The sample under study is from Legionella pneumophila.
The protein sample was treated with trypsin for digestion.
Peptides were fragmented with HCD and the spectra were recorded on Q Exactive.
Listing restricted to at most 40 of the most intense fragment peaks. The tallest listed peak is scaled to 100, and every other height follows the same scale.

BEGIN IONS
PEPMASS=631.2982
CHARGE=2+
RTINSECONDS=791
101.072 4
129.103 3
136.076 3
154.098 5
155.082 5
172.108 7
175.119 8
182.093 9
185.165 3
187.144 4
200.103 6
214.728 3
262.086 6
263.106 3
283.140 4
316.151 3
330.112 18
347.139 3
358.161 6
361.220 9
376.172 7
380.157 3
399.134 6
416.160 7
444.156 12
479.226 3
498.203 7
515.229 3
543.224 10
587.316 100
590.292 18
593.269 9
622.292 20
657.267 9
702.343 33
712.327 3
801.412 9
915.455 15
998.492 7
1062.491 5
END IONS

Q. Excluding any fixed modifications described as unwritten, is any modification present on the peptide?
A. Yes. What should be reported: oxidation on M3.

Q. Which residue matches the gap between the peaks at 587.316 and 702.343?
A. The spacing of 115.027 matches aspartate (D), whose residue mass is 115.027.

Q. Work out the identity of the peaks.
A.
- 175.119: y1 +R
- 361.220: y3 +SV
- 587.316: y5 +PE
- 702.343: y6 +D
- 801.412: y7 +V
- 915.455: y8 +N
- 1062.491: y9 +M(ox)
- 200.103: b2 +QA
- 347.139: b3 +M(ox)
- 998.492: y9-CH4SO
- 182.093: b2-H2O
- 283.140: b3-CH4SO
- 330.112: b3-NH3
- 444.156: b4-NH3
- 543.224: b5-NH3
- 657.267: b6-H2O
- 101.072: a1
- 172.108: a2
- 622.292: precursor-H2O²⁺
- 262.086: internal M(ox)N
- 316.151: internal ESV

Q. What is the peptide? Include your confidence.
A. QAM(ox)NVDPESVR
Match confidence: near certain

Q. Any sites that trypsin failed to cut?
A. None.

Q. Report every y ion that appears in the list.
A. y1, y3, y5, y6, y7, y8 and y9.

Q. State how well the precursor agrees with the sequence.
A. Theoretical m/z 631.2957; mass error +4.0 ppm.

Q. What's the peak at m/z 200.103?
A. The identity of the m/z 200.103 peak is b2: the first 2 residues (QA), charge 1+.